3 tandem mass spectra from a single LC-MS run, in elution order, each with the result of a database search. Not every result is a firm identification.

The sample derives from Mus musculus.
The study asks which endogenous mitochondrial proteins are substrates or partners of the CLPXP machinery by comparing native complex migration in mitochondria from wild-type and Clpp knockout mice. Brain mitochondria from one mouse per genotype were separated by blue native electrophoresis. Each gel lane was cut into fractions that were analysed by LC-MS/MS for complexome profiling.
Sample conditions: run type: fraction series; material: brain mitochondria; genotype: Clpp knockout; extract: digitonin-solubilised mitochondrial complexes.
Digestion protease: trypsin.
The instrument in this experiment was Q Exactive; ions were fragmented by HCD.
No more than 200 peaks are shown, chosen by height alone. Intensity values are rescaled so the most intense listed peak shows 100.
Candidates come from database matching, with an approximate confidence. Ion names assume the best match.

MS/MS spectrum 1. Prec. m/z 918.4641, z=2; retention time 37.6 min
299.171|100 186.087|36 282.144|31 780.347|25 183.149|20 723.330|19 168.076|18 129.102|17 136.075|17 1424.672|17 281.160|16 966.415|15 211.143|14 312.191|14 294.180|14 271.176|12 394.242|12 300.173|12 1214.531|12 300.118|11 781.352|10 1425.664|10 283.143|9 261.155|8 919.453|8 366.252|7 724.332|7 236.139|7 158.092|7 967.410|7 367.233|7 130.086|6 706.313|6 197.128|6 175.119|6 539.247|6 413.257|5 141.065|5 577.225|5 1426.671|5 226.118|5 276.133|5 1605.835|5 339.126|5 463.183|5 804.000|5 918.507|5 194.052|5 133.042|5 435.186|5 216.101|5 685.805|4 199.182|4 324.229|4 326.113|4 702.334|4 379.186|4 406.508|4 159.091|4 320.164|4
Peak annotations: [(299.171, "b3"), (186.087, "b2"), (282.144, "b3-NH3"), (183.149, "int LP-CO"), (723.330, "y6"), (168.076, "b2-H2O"), (129.102, "y1-H2O"), (136.075, "immonium Y"), (1424.672, "y12"), (281.160, "b3-H2O"), (966.415, "y8"), (211.143, "int LP"), (312.191, "int PLT"), (294.180, "int PLT-H2O"), (271.176, "a3"), (394.242, "b4-H2O"), (300.173, "b3 13C"), (1214.531, "y10"), (300.118, "int PSD"), (1425.664, "y12 13C"), (261.155, "y2"), (724.332, "y6 13C"), (158.092, "a2"), (967.410, "y8 13C"), (130.086, "y1-NH3"), (539.247, "y4"), (577.225, "int PSDYN"), (1426.671, "y12 13C2"), (463.183, "int PSDY"), (324.229, "int LLP")]
Interpretation: QGLLPLTFAD(cam)PSDYNK - 70%

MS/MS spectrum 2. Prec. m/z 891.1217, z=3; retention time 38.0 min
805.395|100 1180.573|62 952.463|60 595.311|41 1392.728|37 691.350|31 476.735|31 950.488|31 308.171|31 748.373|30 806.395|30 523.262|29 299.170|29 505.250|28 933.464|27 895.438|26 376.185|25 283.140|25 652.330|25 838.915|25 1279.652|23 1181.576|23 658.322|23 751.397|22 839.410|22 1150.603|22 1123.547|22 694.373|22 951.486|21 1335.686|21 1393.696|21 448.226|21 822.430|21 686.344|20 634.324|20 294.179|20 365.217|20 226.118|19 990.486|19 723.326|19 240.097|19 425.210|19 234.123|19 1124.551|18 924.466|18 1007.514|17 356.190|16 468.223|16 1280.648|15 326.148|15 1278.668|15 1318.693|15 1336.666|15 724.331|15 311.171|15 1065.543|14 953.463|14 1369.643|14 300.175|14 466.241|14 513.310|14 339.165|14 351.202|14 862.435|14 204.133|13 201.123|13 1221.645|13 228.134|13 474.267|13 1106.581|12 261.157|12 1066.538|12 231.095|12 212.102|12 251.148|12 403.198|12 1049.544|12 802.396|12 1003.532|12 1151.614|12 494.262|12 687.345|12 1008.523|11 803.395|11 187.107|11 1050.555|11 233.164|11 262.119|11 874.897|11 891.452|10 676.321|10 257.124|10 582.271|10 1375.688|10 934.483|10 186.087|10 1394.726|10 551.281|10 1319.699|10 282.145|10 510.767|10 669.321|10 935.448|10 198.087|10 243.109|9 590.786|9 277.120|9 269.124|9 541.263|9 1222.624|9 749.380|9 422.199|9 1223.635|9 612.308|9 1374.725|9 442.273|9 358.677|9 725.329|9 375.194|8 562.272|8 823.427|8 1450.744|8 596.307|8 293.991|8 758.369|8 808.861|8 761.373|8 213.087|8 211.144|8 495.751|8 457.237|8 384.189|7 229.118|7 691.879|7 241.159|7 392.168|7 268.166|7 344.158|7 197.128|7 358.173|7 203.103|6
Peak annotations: no ion series assigned
Interpretation: no peptide assigned

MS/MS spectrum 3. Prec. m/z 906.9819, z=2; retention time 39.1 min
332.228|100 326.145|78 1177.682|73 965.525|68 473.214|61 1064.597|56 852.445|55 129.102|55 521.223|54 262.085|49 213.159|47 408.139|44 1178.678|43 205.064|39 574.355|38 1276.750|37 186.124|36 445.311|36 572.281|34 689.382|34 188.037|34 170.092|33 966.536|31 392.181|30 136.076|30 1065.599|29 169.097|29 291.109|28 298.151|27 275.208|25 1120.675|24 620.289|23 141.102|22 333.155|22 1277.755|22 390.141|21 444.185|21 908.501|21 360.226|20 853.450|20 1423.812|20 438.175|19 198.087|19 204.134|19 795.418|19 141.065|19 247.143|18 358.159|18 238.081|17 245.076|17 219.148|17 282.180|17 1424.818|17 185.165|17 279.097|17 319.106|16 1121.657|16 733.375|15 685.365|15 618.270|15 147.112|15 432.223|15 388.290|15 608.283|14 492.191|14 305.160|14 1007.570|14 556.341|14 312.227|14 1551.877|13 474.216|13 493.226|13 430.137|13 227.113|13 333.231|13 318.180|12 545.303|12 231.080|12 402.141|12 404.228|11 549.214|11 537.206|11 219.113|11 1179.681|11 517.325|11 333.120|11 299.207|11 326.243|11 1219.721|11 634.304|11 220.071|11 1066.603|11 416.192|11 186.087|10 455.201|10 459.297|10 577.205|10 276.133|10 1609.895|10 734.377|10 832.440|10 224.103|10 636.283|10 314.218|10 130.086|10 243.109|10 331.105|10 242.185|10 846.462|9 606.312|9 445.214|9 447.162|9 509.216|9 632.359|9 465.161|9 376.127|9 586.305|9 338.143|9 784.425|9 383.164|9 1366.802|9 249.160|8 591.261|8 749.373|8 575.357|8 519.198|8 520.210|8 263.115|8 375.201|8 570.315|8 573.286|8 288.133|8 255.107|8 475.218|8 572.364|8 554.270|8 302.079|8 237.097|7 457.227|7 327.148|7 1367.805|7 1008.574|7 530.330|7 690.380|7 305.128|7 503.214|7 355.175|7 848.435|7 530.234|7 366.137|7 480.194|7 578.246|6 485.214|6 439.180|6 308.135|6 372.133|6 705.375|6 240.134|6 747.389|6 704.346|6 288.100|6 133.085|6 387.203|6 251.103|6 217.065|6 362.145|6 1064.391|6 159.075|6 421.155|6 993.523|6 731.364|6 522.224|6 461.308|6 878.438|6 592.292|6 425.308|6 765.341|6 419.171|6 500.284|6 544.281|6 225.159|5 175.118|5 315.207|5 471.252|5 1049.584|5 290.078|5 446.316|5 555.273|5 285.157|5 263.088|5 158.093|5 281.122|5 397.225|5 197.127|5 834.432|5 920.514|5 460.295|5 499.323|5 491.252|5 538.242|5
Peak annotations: [(332.228, "y2"), (326.145, "b5-CH4SO"), (1177.682, "y9"), (965.525, "y7"), (473.214, "b6-CH4SO"), (1064.597, "y8"), (852.445, "y6"), (129.102, "y1-H2O"), (521.223, "int LYDE"), (262.085, "b3"), (408.139, "int YDE"), (1178.678, "y9 13C"), (205.064, "b2"), (574.355, "y4"), (1276.750, "y10"), (445.311, "y3"), (572.281, "b7-CH4SO"), (689.382, "y5"), (966.536, "y7 13C"), (392.181, "int LYD"), (136.076, "immonium Y"), (1065.599, "y8 13C"), (291.109, "a4"), (333.155, "int GGAF"), (1277.755, "y10 13C"), (390.141, "b5"), (360.226, "int FVL"), (853.450, "y6 13C"), (1423.812, "y11"), (198.087, "b3-CH4SO"), (141.065, "b2-CH4SO"), (358.159, "int DEI"), (1424.818, "y11 13C"), (319.106, "b4"), (685.365, "b8-CH4SO"), (618.270, "b7-H2O"), (147.112, "y1"), (608.283, "a7"), (556.341, "y4-H2O"), (312.227, "int VLV"), (1551.877, "y13"), (474.216, "b6-CH4SO 13C"), (333.231, "y2 13C"), (318.180, "int AFV"), (537.206, "b6"), (1179.681, "y9 13C2"), (333.120, "int M(ox)GGA"), (326.243, "int LVL"), (1066.603, "y8 13C2"), (186.087, "int GGA"), (459.297, "int FVLV"), (276.133, "int GAF"), (636.283, "b7"), (314.218, "y2-H2O"), (130.086, "y1-NH3"), (509.216, "a6"), (575.357, "y4 13C"), (519.198, "b6-H2O"), (375.201, "int GAFV"), (573.286, "b7-CH4SO 13C"), (255.107, "b4-CH4SO"), (475.218, "b6-CH4SO 13C2"), (327.148, "b5-CH4SO 13C"), (690.380, "y5 13C"), (848.435, "b9"), (372.133, "b5-H2O"), (522.224, "int LYDE 13C"), (425.308, "int VLVL"), (446.316, "y3 13C"), (263.088, "b3 13C"), (834.432, "y6-H2O"), (491.252, "int VLYD")]
Interpretation: GM(ox)GGAFVLVLYDEIK(cam)K - 70%